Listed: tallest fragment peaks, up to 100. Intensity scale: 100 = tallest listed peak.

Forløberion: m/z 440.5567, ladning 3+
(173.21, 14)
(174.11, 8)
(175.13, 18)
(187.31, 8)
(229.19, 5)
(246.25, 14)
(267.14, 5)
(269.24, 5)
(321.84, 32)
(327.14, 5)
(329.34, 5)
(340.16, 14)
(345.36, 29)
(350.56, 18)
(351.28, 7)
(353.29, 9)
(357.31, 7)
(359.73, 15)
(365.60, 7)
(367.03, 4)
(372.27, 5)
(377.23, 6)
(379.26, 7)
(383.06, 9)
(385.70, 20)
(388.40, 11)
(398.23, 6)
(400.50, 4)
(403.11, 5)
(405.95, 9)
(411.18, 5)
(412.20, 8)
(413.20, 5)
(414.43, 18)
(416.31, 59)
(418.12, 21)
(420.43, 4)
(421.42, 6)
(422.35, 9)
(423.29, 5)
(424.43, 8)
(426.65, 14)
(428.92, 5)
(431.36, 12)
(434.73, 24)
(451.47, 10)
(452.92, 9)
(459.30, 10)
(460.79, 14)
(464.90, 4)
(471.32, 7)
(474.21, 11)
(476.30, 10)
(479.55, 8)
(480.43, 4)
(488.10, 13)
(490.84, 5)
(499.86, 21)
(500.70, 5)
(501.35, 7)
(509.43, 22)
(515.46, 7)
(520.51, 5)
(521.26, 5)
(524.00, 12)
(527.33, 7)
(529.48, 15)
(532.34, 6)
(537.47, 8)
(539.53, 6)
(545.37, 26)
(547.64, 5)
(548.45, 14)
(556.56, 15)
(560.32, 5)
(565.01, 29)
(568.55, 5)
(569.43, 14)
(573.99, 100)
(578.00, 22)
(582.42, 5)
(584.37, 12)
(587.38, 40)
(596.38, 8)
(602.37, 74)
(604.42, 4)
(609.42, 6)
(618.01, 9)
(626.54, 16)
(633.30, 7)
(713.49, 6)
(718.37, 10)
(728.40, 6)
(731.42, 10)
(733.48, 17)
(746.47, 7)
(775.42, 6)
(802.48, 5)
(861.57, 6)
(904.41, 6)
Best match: [Acetyl]-MERKMGEAVAR (high, 99%)
Molecular formula: C53H94N18O17S2 | Theoretical neutral mass: 1318.6486 Da | Mass error: -0.2 ppm | Intensity explained: 42% | Bond coverage: 10 of 10 | From protein: Leucine-rich repeat-containing protein 20 (LRRC20, A0A6J0SVA4) | Residues: 1-11 | Precursor neutral mass: 1318.648 Da | Order not shown by the fragments: none
Assigned peaks:
mz,ion
173.21,y3++
175.13,y1
229.19,y2-NH3
246.25,y2
345.36,y3
359.73,b5++
388.40,b6++
416.31,y4
431.36,y8++
434.73,precursor-H2O+++
452.92,b7++
459.30,b3
509.43,y9++
545.37,y5
573.99,y10++
587.38,b4
602.37,y6
718.37,b5
733.48,y7
775.42,b6
861.57,y8
904.41,b7

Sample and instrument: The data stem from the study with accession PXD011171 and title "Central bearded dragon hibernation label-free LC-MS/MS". The origin of the sample is Pogona vitticeps. Digestion enzyme: trypsin. Measurements were performed with Orbitrap Fusion Lumos as the instrument. Low-resolution MS/MS; allow 0.5 m/z on fragment masses.